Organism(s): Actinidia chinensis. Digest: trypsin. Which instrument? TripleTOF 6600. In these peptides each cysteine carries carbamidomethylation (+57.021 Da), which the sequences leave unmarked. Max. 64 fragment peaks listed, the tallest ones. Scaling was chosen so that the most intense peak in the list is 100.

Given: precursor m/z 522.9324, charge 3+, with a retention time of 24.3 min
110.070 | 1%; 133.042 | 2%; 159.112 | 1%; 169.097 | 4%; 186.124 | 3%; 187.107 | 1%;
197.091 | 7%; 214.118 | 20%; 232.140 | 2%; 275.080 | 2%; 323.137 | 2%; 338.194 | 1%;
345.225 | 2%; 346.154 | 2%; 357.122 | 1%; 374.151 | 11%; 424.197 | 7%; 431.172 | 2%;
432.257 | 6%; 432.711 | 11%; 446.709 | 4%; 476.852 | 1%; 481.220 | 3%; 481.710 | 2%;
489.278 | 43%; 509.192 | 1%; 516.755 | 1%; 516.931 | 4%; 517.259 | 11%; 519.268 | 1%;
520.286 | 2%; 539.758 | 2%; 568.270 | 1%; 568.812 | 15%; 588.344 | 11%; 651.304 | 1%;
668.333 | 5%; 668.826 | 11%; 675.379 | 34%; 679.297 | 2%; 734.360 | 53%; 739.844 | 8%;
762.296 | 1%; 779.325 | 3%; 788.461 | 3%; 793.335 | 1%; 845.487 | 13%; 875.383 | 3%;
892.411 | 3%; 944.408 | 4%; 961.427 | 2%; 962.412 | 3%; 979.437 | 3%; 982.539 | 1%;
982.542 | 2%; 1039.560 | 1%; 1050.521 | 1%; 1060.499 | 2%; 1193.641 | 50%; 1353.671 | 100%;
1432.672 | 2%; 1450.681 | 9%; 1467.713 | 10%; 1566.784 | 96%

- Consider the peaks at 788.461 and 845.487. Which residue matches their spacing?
  The separation is 57.026, consistent with glycine (G) at residue mass 57.021.

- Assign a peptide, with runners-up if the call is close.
  * VNCGPGHGISVGSLGR	0.99

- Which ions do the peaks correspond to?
  110.070 immonium H, 133.042 immonium C(cam), 159.112 SV-CO internal, 169.097 SV-H2O internal, 186.124 a2, 187.107 SV internal, 197.091 b2-NH3, 214.118 b2, 232.140 y2, 275.080 NC internal, 338.194 y7^2, 345.225 y3, 346.154 a3, 357.122 b3-NH3, 374.151 b3, 431.172 b4, 432.257 y4, 446.709 b9^2, 481.220 b10-H2O^2, 481.710 b10-NH3^2, 489.278 y5, 516.931 precursor-H2O^3, 517.259 precursor-NH3^3, 520.286 y11^2, 539.758 b11^2, 568.270 b12^2, 568.812 y12^2, 588.344 y6, 668.333 b14^2, 668.826 y14-NH3^2, 675.379 y7, 734.360 y15^2, 762.296 b8-NH3, 779.325 b8, 788.461 y8, 845.487 y9, 875.383 b9-NH3, 892.411 b9, 961.427 b10-H2O, 962.412 b10-NH3, 979.437 b10, 982.542 y10, 1039.560 y11, 1060.499 b11-H2O, 1193.641 y13, 1353.671 y14, 1450.681 y15-NH3, 1467.713 y15, 1566.784 precursor

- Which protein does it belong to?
  Exopolygalacturonase (CEY00_Acc19279, A0A2R6QCX1), residues 233 to 248; the same sequence is also encoded elsewhere (other genes: 2).

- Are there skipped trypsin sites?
  The peptide contains none.

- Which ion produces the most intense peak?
  The signal at m/z 1353.671 corresponds to y14, namely the last 14 residues (CGPGHGISVGSLGR), charge 1+.

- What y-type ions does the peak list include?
  y2, y3, y4, y5, y6, y7, y8, y9, y10, y11, y12, y13, y14 and y15.